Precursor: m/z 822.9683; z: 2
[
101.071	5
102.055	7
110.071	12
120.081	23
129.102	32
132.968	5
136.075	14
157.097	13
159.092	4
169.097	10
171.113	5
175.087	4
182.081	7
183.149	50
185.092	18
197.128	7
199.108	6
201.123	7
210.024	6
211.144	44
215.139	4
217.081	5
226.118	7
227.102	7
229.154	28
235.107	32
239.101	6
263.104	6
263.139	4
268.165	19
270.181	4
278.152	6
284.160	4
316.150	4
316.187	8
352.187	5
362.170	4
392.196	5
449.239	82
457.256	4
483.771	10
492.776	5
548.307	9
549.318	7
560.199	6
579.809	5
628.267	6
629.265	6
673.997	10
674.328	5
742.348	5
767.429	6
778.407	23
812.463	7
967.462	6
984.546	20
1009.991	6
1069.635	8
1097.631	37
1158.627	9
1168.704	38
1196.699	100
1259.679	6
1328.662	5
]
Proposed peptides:
  RVLQLSDTAIVPIGY [near certain, 99%]
Mass error: -1.6 ppm | Bonds covered: 8 of 14 | Taxon: Homo sapiens | Observed mass: 1643.922 Da | Stretches of unproven order: R1-D7
Fragment ions:
[
101.071	5 (imm Q)
102.055	7 (n/a)
110.071	12 (n/a)
120.081	23 (n/a)
129.102	32 (n/a)
132.968	5 (n/a)
136.075	14 (imm Y)
157.097	13 (n/a)
159.092	4 (n/a)
169.097	10 (n/a)
171.113	5 (n/a)
175.087	4 (n/a)
182.081	7 (y1)
183.149	50 (n/a)
185.092	18 (n/a)
197.128	7 (n/a)
199.108	6 (n/a)
201.123	7 (n/a)
210.024	6 (n/a)
211.144	44 (n/a)
215.139	4 (n/a)
217.081	5 (n/a)
226.118	7 (n/a)
227.102	7 (n/a)
229.154	28 (n/a)
235.107	32 (n/a)
239.101	6 (y2)
263.104	6 (n/a)
263.139	4 (n/a)
268.165	19 (int(PIG))
270.181	4 (n/a)
278.152	6 (n/a)
284.160	4 (n/a)
316.150	4 (int(LSD))
316.187	8 (n/a)
352.187	5 (y3)
362.170	4 (n/a)
392.196	5 (n/a)
449.239	82 (y4)
457.256	4 (b8^2)
483.771	10 (b9-H2O^2)
492.776	5 (b9^2)
548.307	9 (y5)
549.318	7 (b10^2)
560.199	6 (n/a)
579.809	5 (n/a)
628.267	6 (n/a)
629.265	6 (n/a)
673.997	10 (n/a)
674.328	5 (n/a)
742.348	5 (n/a)
767.429	6 (n/a)
778.407	23 (n/a)
812.463	7 (b7)
967.462	6 (n/a)
984.546	20 (b9)
1009.991	6 (n/a)
1069.635	8 (a10)
1097.631	37 (b10)
1158.627	9 (n/a)
1168.704	38 (a11)
1196.699	100 (b11)
1259.679	6 (n/a)
1328.662	5 (n/a)
]

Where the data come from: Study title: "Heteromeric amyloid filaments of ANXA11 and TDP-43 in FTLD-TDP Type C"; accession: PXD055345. In terms of species, the sample is from Homo sapiens. The peptides come from proteins digested with chymotrypsin. Instrument and fragmentation method: Q Exactive Plus, HCD.